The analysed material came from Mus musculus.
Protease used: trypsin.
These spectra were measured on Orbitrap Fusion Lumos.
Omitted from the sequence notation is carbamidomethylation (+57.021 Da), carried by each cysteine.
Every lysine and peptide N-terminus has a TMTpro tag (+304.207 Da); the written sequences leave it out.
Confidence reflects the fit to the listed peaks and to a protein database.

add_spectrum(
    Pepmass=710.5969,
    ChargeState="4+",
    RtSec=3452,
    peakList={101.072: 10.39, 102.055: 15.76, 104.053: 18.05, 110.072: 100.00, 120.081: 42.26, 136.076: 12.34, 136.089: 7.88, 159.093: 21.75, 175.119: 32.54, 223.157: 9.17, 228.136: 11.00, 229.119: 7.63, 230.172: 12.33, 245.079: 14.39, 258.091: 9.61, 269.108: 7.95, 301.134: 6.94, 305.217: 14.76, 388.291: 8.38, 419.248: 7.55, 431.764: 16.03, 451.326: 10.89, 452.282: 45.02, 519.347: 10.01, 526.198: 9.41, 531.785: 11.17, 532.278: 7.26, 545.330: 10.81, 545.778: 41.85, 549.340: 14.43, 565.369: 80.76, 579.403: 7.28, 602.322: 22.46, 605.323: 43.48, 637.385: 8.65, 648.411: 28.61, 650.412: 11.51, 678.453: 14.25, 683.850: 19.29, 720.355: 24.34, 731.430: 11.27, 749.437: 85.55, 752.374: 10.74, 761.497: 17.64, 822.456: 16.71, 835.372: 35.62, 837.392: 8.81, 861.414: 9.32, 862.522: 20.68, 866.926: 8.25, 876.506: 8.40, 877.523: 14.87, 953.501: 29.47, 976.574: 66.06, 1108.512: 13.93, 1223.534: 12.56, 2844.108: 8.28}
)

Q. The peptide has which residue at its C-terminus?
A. R, arginine.

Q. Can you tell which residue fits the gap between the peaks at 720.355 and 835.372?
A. Observed difference: 115.017. Matching residue: aspartate (D). Residue mass: 115.027.

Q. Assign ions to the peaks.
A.
175.119,y1 +R
419.248,y3 +LM
605.323,y4 +W
720.355,y5 +D
835.372,y6 +D
1108.512,y8 +CI
1223.534,y9 +D
452.282,b1 +F
565.369,b2 +L
822.456,b4 +PC
953.501,b5 +M
545.778,b6 2+ +H
602.322,b7 2+ +I
683.850,b8 2+ +Y
752.374,b9 2+ +H
229.119,int(LD)
258.091,int(PC)
269.108,int(MH)
104.053,M immonium
110.072,H immonium
120.081,F immonium
136.076,Y immonium
159.093,W immonium
305.217,intact tag

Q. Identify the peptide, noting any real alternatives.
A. FLPCMHIYHLDCIDDWLMR
Posterior probability: 99%

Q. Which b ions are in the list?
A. b1, b2, b4, b5, b6, b7, b8 and b9.

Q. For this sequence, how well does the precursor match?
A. The calculated m/z equals 710.5932; accordingly, the error equals +5.1 ppm.

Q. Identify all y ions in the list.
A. y1, y3, y4, y5, y6, y8 and y9.

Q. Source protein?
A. RING finger protein 11 (Rnf11, Q9QYK7), residues 114 to 132.